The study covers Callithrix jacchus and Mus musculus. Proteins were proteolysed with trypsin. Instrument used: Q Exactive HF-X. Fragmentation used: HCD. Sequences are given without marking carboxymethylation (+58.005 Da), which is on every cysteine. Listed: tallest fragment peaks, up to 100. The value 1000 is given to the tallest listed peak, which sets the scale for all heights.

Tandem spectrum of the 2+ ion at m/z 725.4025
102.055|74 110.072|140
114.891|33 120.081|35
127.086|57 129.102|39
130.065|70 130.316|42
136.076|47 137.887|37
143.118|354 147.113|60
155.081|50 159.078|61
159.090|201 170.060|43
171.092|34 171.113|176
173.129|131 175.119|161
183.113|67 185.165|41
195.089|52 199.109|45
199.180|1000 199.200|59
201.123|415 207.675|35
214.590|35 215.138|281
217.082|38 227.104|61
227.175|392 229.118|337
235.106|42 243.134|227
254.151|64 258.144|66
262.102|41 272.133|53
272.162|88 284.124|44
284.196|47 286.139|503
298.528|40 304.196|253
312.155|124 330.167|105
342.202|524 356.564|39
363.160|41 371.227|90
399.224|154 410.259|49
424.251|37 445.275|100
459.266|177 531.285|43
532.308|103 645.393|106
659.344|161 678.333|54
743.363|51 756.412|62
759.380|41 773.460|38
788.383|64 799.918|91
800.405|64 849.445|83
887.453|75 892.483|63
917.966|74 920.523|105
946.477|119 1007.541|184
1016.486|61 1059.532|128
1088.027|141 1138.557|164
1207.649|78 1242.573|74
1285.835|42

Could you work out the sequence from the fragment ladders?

Precursor m/z = 725.4025, charge = 2+, neutral mass = 1448.790 Da.

The y ions, taken from the C-terminus, build up from water plus a proton (19.018):
y1 147.113: +128.095 = K
y? 445.275: +298.162 = a gap, not read here
y? 532.308: +87.033 = S
y? 645.393: +113.085 = L/I
y? 773.460: +128.067 = Q
y? 920.523: +147.063 = F
y? 1007.541: +87.018 = S
y? 1207.649: +200.108 = possibly L/I + S, or T + V (order not shown)
Gap from the last y ion to MH+: 242.15 = possibly K + N (order not shown)

The b-ion series, read from the N-terminus, with a start of 1.007 (one proton):
b2 243.134: +242.127 = possibly E + L/I, or K + N (order not shown)
b3 330.167: +87.033 = S

Between the cleavages of b 330.167 and y 1007.541, by the precursor mass: 113.10 = L/I

So far the sequence reads <gap 242.127>SLSFQLS<gap 298.162>K, with masses in place of the unread parts. Leu and Ile weigh the same, so both are written L.

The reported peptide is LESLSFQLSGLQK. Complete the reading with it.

242.127 Da is LE, whose residues add up to 242.127.
298.162 Da is GLQ, whose residues add up to 298.164.
Its calculated mass is 1448.787 Da, and the precursor gives 1448.790.

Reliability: 0.99
Assigned peaks:
m/z 102.055: imm E
m/z 120.081: imm F
m/z 129.102: y1-H2O
m/z 147.113: y1
m/z 215.138: a2
m/z 243.134: b2
m/z 258.144: y2-NH3
m/z 312.155: b3-H2O
m/z 330.167: b3
m/z 371.227: y3-NH3
m/z 445.275: y4
m/z 532.308: y5
m/z 645.393: y6
m/z 659.344: b6-H2O
m/z 756.412: y7-NH3
m/z 773.460: y7
m/z 788.383: b7-NH3
m/z 920.523: y8
m/z 1007.541: y9
m/z 1207.649: y11